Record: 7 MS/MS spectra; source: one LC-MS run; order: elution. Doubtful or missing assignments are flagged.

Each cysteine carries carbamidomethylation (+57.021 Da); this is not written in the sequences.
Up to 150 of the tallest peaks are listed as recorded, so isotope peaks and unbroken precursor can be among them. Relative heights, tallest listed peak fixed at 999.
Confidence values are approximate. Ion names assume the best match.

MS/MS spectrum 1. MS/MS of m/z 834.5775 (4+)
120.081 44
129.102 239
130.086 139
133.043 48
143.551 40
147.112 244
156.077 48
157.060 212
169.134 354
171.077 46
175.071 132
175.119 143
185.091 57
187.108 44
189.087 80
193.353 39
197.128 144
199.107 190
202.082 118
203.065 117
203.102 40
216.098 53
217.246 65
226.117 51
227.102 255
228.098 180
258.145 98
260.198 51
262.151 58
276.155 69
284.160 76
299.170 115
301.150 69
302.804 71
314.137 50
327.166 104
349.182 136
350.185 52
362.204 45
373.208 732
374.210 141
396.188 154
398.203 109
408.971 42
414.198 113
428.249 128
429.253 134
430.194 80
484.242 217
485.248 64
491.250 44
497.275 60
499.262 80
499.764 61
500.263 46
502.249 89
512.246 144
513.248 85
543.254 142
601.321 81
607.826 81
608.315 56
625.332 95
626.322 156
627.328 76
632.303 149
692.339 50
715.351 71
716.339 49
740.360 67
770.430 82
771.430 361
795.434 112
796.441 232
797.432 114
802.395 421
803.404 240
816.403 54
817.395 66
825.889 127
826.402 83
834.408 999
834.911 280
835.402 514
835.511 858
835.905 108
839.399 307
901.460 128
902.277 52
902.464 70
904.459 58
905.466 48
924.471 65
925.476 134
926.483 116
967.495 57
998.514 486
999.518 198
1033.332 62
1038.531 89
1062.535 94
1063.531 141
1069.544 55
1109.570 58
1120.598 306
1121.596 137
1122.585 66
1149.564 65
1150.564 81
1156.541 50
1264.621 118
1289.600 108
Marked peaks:
  129.102 y1-H2O
  130.086 y1-NH3
  133.043 imm. C(cam)
  147.112 y1
  175.071 a2
  187.108 y3 2+
  203.065 b2
  258.145 y2-H2O
  276.155 y2
  284.160 int PVS
  301.150 int VSN
  349.182 y6-H2O 2+
  373.208 y3
  374.210 y3 isotope
  398.203 int PVSN
  430.194 int SNVE
  484.242 y4-H2O
  485.248 y4-H2O isotope
  491.250 y9-NH3 2+
  502.249 y4
  601.321 y5
  715.351 y6
  802.395 y7
  803.404 y7 isotope
  901.460 y8
  902.464 y8 isotope
  998.514 y9
  999.518 y9 isotope
  1033.332 b17 2+
  1069.544 y10
Best candidate: SDPECEEEHDHAHGCCDSNAPVSNVEPEK
ID confidence: fairly high
PTMs: only the fixed ones
Formula: C131H195N41O56S3
Precursor error: -0.7 ppm
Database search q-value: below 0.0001
Order not fixed by the main ion series: S1-D2, P3-D17, S18-N19

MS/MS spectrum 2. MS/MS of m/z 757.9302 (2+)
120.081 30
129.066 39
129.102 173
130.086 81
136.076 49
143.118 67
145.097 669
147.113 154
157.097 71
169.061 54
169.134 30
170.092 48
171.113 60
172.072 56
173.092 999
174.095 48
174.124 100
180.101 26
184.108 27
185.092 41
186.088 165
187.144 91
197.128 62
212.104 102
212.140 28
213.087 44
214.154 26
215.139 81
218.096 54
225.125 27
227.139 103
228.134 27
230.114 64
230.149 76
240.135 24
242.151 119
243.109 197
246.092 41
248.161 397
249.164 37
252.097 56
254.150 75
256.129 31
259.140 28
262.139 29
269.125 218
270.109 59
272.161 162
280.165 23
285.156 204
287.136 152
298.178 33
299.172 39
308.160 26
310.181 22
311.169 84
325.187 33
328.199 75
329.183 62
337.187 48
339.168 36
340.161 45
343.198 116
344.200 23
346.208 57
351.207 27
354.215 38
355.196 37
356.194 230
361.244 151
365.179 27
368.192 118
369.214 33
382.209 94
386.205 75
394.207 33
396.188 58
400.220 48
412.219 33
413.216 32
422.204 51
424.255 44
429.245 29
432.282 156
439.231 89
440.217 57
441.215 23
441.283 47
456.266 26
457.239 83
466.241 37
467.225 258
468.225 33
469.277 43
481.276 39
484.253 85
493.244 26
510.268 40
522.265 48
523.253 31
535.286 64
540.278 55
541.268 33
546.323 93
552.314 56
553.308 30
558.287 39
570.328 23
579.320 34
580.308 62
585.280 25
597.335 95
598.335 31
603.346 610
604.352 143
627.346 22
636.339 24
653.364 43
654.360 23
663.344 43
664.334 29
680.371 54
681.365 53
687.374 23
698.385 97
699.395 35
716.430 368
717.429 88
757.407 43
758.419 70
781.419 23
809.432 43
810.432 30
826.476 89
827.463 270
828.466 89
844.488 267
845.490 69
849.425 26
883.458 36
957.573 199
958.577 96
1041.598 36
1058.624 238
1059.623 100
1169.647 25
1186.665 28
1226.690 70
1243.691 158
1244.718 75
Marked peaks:
  129.102 y1-H2O
  130.086 y1-NH3
  143.118 int AV-CO
  145.097 a2
  147.113 y1
  157.097 int VG
  171.113 int AV
  172.072 int GN
  173.092 b2
  174.095 b2 isotope
  186.088 int GQ
  187.144 int TI-CO
  197.128 int TI-H2O
  212.104 int QT-H2O
  214.154 int IQ-CO
  215.139 int TI
  228.134 int AVG
  230.114 int QT
  230.149 y2-H2O
  242.151 int IQ
  243.109 int GNA
  248.161 y2
  249.164 y2 isotope
  254.150 b3-H2O
  269.125 int GQT-H2O
  272.161 b3
  285.156 int VGQ
  287.136 int GQT
  299.172 int QIG
  311.169 b4-H2O
  325.187 int QTI-H2O
  329.183 b4
  343.198 int QTI
  344.200 int QTI isotope
  356.194 int AVGQ
  361.244 y3
  386.205 int VGQT
  400.220 int GQTI
  413.216 int QIGN
  429.245 a5
  432.282 y4
  439.231 b5-H2O
  440.217 b5-NH3
  457.239 b5
  540.278 b6-H2O
  546.323 y5
  558.287 b6
  603.346 y6
  604.352 y6 isotope
  653.364 b7-H2O
  716.430 y7
  717.429 y7 isotope
  781.419 b8-H2O
  826.476 y8-H2O
  827.463 y8-NH3
  828.466 y8-NH3 isotope
  844.488 y8
  845.490 y8 isotope
  957.573 y9
  958.577 y9 isotope
  1041.598 y10-NH3
  1058.624 y10
  1059.623 y10 isotope
  1169.647 y11-NH3
  1243.691 y12
Best candidate: TAVGQTIQIGNAITK
ID confidence: high
PTMs: none
Formula: C65H115N19O22
Precursor error: -0.4 ppm
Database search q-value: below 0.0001
Order not fixed by the main ion series: T1-A2

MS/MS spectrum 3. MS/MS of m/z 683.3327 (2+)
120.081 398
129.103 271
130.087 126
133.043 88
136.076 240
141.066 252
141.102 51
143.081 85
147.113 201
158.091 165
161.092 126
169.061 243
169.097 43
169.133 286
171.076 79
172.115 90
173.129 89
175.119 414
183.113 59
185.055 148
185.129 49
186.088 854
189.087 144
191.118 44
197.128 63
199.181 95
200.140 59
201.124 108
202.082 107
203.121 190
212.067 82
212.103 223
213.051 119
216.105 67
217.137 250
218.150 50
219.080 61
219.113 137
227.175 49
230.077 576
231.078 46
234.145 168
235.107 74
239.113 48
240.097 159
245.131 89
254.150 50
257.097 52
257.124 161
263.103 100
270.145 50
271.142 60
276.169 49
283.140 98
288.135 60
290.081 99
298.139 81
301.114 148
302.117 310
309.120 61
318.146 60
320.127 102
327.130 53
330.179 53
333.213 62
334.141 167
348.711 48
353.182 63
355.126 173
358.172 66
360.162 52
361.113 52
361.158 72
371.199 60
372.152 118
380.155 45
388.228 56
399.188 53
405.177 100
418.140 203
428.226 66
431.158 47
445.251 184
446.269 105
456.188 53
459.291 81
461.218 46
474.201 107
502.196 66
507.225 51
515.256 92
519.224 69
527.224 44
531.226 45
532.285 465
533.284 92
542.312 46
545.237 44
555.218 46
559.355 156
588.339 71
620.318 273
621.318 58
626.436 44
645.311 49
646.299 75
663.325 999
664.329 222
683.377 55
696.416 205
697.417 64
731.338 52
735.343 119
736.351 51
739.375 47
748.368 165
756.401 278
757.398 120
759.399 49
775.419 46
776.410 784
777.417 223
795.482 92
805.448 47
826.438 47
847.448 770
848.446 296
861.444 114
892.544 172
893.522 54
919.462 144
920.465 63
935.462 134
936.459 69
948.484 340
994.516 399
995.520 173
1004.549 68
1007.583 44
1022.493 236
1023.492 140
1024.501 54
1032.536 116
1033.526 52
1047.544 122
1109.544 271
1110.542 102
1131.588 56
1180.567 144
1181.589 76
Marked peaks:
  120.081 imm. F
  158.091 a2
  169.061 b2-NH3
  175.119 y1
  185.129 int AI
  186.088 b2
  191.118 int FA-CO
  202.082 int SGG
  217.137 int IM-CO
  219.080 int MS
  219.113 int FA
  235.107 int DF-CO
  239.113 b3-H2O
  240.097 b3-NH3
  245.131 int IM
  257.124 b3
  263.103 int DF
  271.142 int GGGV
  301.114 int NAD
  334.141 int ADF
  355.126 b4-NH3
  372.152 b4
  388.228 y4
  405.177 int ADFA
  428.226 y5-NH3
  445.251 y5
  502.196 b5-NH3
  515.256 y6-NH3
  519.224 b5
  532.285 y6
  533.284 y6 isotope
  645.311 y7-H2O
  646.299 y7-NH3
  663.325 y7
  664.329 y7 isotope
  776.410 y8
  777.417 y8 isotope
  847.448 y9
  848.446 y9 isotope
  994.516 y10
  995.520 y10 isotope
  1109.544 y11
  1110.542 y11 isotope
Best candidate: ANADFAIMSGGGVR
ID confidence: high
PTMs: none
Formula: C57H92N18O19S
Precursor error: +0.1 ppm
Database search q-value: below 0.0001
Order not fixed by the main ion series: A1-N2, G11-V13

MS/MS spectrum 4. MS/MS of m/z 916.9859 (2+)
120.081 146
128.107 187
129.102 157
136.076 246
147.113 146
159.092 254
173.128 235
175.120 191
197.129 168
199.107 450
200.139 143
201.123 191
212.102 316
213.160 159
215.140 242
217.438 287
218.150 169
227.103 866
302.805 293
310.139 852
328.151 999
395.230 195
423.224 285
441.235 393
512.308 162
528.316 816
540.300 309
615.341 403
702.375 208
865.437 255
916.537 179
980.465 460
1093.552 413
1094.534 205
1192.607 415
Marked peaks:
  129.102 y1-H2O
  136.076 imm. Y
  147.113 y1
  173.128 a2
  200.139 y2-H2O
  201.123 b2
  218.150 y2
  310.139 int TPE-H2O
  328.151 int TPE
  441.235 int PETI
  528.316 y5
  540.300 int PETIV
  615.341 y6
  702.375 y7
  865.437 y8
  980.465 y9
  1093.552 y10
  1192.607 y11
Best candidate: VTPETIVIDYSSPNVAK
ID confidence: high
PTMs: none
Formula: C82H133N19O28
Precursor error: +0.3 ppm
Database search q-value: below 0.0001
Order not fixed by the main ion series: V1-T2, P3-I6, P13-V15

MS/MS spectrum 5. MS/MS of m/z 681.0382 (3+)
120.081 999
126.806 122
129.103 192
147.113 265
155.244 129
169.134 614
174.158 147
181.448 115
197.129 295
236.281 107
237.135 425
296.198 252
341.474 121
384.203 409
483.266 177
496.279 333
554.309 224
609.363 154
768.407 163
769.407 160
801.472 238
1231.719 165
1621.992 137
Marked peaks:
  120.081 imm. F
  129.103 y1-H2O
  147.113 y1
  169.134 int PV-CO
  197.129 int PV
  237.135 b2
  296.198 int PVV
  384.203 b3
  483.266 b4
  496.279 int PVVAE
  554.309 b5
  609.363 int PVVAEI
  768.407 b7
  769.407 b7 isotope
  801.472 y7
Best candidate: VHFVAVDFEPVVAEILEK
ID confidence: fairly high
PTMs: none
Formula: C97H149N21O27
Precursor error: -0.2 ppm
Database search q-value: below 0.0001
Order not fixed by the main ion series: V1-H2, V6-D7, F8-V11, V12-E17

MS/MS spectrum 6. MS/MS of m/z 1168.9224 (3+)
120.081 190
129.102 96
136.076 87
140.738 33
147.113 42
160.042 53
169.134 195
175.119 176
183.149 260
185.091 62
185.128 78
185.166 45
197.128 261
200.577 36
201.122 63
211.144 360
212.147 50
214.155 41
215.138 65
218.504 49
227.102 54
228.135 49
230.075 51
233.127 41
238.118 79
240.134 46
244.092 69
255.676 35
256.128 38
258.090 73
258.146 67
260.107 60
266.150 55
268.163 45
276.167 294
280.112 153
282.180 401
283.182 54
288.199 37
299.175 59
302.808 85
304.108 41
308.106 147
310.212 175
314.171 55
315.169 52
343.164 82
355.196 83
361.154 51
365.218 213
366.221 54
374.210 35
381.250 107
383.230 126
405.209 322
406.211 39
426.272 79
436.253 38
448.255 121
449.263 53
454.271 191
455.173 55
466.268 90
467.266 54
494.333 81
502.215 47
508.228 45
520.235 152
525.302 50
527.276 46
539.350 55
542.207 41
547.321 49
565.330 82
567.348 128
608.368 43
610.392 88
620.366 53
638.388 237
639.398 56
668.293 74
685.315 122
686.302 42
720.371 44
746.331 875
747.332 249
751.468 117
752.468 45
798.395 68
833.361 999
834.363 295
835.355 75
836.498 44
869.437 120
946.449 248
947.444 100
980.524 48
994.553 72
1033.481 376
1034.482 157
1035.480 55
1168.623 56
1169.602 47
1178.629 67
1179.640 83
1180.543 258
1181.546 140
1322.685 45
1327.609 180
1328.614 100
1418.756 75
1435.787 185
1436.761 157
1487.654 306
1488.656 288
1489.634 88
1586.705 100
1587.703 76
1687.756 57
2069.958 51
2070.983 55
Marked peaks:
  120.081 imm. F
  169.134 int PV-CO
  175.119 y1
  183.149 int LP-CO
  185.091 int SP
  185.128 int LA
  197.128 int PV
  201.122 int TV
  211.144 int LP
  212.147 int LP isotope
  227.102 int PE
  228.135 int LN
  230.075 int DN
  240.134 b3-H2O
  244.092 int NE
  258.146 b3
  260.107 int VC
  268.163 int GLP
  276.167 y2
  280.112 int CF-CO
  282.180 int PLA
  283.182 int PLA isotope
  308.106 int CF
  310.212 int LPV
  355.196 b4
  361.154 int TVC
  381.250 int PVLA
  383.230 int PLAT
  405.209 y3
  406.211 y3 isotope
  426.272 a5
  436.253 b5-H2O
  454.271 b5
  455.173 int CFF
  494.333 int PVLAL
  502.215 y4-H2O
  508.228 y9-H2O 2+
  520.235 y4
  542.207 int CFFS
  567.348 b6
  610.392 a7
  620.366 b7-H2O
  638.388 b7
  746.331 y6
  747.332 y6 isotope
  751.468 b8
  752.468 b8 isotope
  833.361 y7
  834.363 y7 isotope
  946.449 y8
  947.444 y8 isotope
  994.553 b10
  1033.481 y9
  1034.482 y9 isotope
  1035.480 y9 2nd isotope
  1180.543 y10
  1181.546 y10 isotope
  1322.685 b13
  1327.609 y11
  1328.614 y11 isotope
  1418.756 b14-NH3
  1435.787 b14
  1487.654 y12
  1488.656 y12 isotope
  1586.705 y13
  1587.703 y13 isotope
  1687.756 y14
  2069.958 y18
Best candidate: SGLPVLALNEVDNIPLATTVCFFSLSPEDETR
ID confidence: high
PTMs: only the fixed ones
Formula: C155H246N38O52S
Precursor error: -1.1 ppm
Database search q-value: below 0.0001
Order not fixed by the main ion series: S1-L3, N9-E10, V11-N13, P15-T18, P27-E28

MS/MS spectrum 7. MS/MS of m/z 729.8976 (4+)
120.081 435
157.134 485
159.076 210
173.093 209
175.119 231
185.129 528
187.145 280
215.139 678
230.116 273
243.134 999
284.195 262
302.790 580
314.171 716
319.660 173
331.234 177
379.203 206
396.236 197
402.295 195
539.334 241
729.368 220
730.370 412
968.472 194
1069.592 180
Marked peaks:
  215.139 a2
  230.116 int TGA
  243.134 b2
  284.195 int LVA
  314.171 b3
  331.234 y3
  539.334 y5
Best candidate: IEAITGATAIESVHEQSDLISLVAHALK
ID confidence: low

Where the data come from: Organisms in this study: Candida albicans and Proteus mirabilis HI4320. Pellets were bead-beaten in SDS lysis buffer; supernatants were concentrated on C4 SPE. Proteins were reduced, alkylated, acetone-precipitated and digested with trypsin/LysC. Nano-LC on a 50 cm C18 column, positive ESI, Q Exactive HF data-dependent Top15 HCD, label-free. Recorded for this sample: strain: HI4320; medium: KBM cell culture medium; treatment: none (unconditioned medium); time: 5 h. Digestion of the proteins employed trypsin. Acquisition was done on Q Exactive HF.